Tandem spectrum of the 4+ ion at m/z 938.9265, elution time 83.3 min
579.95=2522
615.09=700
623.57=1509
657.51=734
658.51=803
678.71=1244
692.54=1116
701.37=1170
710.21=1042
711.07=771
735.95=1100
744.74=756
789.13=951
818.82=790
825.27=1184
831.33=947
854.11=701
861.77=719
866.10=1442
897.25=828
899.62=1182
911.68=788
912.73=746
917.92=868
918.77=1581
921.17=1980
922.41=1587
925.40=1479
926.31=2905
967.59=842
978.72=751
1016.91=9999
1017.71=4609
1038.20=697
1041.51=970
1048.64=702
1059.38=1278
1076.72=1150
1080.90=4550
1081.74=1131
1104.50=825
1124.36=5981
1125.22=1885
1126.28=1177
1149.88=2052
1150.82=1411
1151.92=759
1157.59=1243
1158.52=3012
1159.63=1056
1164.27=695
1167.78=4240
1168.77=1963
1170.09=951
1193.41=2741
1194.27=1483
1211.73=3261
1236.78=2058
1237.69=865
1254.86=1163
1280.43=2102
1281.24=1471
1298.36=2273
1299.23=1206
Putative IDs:
- SC[+57.0215]GSSC[+57.0215]ADSFVSSSSSQPVSIFSTSQVHDLIFWR, probability 0.99
Theoretical neutral mass: 3751.6883 Da
Precursor mass error: -3.0 ppm
Explained intensity: 34%
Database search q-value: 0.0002
Protein match: Isoform 4 of Reticulon-3 (Rtn3, Q9ES97-4)
Residues: 42-75
Protein's organism: Mus musculus
Measured neutral mass: 3751.677 Da
Explained peaks:
710.21,b_7
825.27,b_8
1016.91,y_17++
1059.38,b_10
1080.90,y_18++
1124.36,y_19++
1158.52,b_11
1159.63,b_11 isotope
1167.78,y_20++
1254.86,y_22++
1298.36,y_23++

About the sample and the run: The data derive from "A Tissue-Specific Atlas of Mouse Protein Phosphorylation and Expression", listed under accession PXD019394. This sample is of Mus musculus origin. Part of a tissue atlas of mouse protein expression and phosphorylation across nine tissues. These runs hold brain protein expression profiled by GeLC-MS, with 12 gel slices, and testis phosphoproteome profiled by SCX fractionation and IMAC enrichment, with 12 fractions each injected twice. Conditions of this sample: run type: fraction series; material: brain; extract: whole proteome, in-gel tryptic digest; fraction: 10. The protease used was trypsin. Fragmentation was carried out by CID, with LTQ Orbitrap as the instrument. The fragment scans are low resolution (about ±0.5 m/z).